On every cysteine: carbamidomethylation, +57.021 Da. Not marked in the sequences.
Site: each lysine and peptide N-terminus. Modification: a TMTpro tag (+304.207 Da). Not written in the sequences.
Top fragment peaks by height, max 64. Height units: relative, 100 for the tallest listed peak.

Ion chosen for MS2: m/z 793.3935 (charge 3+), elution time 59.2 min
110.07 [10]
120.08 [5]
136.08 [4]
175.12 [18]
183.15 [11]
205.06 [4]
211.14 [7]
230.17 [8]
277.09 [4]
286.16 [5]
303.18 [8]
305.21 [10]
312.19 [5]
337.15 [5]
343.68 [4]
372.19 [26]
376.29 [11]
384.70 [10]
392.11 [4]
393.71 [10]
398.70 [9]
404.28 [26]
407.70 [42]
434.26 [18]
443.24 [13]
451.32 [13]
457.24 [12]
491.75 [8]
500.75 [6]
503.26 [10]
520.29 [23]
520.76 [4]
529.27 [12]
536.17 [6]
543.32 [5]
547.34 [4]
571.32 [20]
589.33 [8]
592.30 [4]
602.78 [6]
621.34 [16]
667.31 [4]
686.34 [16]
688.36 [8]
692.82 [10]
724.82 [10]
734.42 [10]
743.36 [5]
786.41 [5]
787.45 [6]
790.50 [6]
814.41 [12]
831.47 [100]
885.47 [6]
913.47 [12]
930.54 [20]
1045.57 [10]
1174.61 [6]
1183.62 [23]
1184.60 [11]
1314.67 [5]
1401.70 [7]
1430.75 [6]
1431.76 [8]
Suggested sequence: EHN[Deamidated]GAVSGM[Oxidation]EDVPITPFTR
Conf.: very high
Mods: deamidation on N3 and oxidation on M9
Theoretical neutral mass: 2377.1545 Da
Precursor error: +1.8 ppm
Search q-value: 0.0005
Precursor neutral mass: 2377.159 Da
Stretches of unproven order: P16-T18
Identified fragments:
H immonium	110.07
F immonium	120.08
y1+	175.12
int. PI-CO	183.15
int. GM[Oxidation]	205.06
int. PI	211.14
int. M[Oxidation]E	277.09
b2++	286.16
cleaved tag	305.21
int. PIT	312.19
b3++	343.68
b4++	372.19
int. M[Oxidation]ED	392.11
b5-H2O++	398.70
b5++	407.70
b1+	434.26
b6++	457.24
b7-H2O++	491.75
b7++	500.75
y4-NH3+	503.26
y4+	520.29
b8++	529.27
a2+	543.32
b2+	571.32
b9++	602.78
y5+	621.34
b10++	667.31
b3+	686.34
b11++	724.82
y6+	734.42
b4+	743.36
y7+	831.47
a6+	885.47
b6+	913.47
y8+	930.54
y9+	1045.57
y10+	1174.61
y12-CH4SO+	1314.67
y13-CH4SO+	1401.70

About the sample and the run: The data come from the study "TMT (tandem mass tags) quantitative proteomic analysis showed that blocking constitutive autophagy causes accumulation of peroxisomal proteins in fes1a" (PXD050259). Sample: Arabidopsis thaliana. Experimental condition: material: seedlings; medium: MS solid medium. Protease for the digest: trypsin. Spectra were acquired by HCD fragmentation; the instrument was Q Exactive HF.